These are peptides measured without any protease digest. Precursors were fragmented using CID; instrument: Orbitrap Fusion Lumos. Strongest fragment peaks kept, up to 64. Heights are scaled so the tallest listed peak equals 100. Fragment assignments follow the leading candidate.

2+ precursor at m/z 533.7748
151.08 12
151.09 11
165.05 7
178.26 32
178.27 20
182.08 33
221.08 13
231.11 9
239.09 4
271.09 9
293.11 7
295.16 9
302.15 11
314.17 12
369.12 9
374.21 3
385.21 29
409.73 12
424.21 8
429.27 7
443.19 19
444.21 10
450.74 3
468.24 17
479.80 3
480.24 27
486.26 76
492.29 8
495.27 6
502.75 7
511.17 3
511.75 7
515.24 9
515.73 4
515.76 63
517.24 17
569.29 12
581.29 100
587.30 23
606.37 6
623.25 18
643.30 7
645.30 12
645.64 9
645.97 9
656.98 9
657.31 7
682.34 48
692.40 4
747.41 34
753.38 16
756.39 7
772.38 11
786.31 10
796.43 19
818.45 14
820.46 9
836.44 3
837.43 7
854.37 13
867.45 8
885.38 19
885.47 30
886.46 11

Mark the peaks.
y1 +Y at 182.08 | y2 +L at 295.16 | y4 +GQ at 480.24 | y5 +T at 581.29 | y6 +T at 682.34 | y7 +A at 753.38 | b3 +AEI at 314.17 | b4 +A at 385.21 | b5 +T at 486.26 | b6 +T at 587.30 | b8 +GQ at 772.38 | b9 +L at 885.47 | b5-H2O at 468.24 | b6-H2O at 569.29 | b9-H2O at 867.45

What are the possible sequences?
AEIATTGQLY
Chance of being right: 0.99
Alternative assignments: n/a

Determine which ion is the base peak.
The signal at m/z 581.29 is annotated y5: the last 5 residues (TGQLY), charge 1+.

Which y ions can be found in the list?
y1, y2, y4, y5, y6 and y7.

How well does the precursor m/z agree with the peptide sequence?
The calculated m/z equals 533.7744; accordingly, the error equals +0.8 ppm.

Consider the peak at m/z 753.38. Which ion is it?
The peak at m/z 753.38 is the ion y7, which here means the last 7 residues (ATTGQLY), charge 1+.